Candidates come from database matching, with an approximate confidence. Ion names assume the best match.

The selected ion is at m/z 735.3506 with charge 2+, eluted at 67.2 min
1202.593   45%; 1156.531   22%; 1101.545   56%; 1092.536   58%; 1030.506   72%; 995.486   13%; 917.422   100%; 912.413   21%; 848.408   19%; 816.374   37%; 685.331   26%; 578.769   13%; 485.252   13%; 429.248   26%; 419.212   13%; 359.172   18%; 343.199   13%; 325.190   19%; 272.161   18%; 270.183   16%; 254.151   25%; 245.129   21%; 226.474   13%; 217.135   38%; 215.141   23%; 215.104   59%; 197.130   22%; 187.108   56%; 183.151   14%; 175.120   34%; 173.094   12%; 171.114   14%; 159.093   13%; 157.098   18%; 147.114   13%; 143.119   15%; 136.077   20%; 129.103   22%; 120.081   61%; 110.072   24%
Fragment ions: imm F 120.081, b2 215.104, y9-CH4SO 1092.536, a2 187.108, y1 175.120, y9 1156.531, y7 912.413, int(PFN) 359.172, y9++ 578.769, y8-CH4SO 995.486, y3 419.212
Candidates:
#1 DVVPFNFMTPM(+15.99)R (75%)
#2 DVVPFNFM(+15.99)TPMR (10%)
The doubt is over which residue is modified.

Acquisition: Digest: trypsin. MS/MS fragmentation: HCD.